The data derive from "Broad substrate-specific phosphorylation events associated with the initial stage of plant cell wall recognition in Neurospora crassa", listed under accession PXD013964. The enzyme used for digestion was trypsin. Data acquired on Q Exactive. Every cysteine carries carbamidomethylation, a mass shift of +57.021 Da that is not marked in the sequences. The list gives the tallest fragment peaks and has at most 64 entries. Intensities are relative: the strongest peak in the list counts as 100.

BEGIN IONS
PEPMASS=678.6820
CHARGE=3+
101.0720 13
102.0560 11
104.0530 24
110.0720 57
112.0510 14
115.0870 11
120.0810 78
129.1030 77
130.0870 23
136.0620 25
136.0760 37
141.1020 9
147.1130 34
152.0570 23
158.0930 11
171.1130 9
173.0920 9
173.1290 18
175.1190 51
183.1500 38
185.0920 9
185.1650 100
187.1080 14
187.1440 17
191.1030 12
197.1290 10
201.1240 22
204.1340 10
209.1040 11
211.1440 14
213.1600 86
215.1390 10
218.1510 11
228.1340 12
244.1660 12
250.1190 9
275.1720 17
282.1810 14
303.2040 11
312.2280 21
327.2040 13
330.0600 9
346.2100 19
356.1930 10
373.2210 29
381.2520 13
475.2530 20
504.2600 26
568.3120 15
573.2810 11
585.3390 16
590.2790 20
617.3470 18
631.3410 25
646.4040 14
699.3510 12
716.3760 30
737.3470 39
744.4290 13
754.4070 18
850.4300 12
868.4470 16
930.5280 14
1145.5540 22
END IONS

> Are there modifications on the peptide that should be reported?
No modification to report.

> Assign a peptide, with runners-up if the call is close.
* KTLQNMPIGNSLFDEAGAK 0.99

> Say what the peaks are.
- 101.0720: imm Q
- 102.0560: imm E
- 104.0530: imm M
- 120.0810: imm F
- 129.1030: y1-18
- 130.0870: y1-17
- 147.1130: y1
- 201.1240: y2-17
- 218.1510: y2
- 275.1720: y3
- 346.2100: y4
- 356.1930: internal LQN
- 475.2530: y5
- 568.3120: b5-17
- 585.3390: b5
- 590.2790: y6
- 699.3510: b6-17
- 716.3760: b6
- 737.3470: y7
- 850.4300: y8

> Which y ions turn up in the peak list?
y1, y2, y3, y4, y5, y6, y7 and y8.

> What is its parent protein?
Phosphoglycerate kinase (pgk-1, P38667), residues 246 to 264.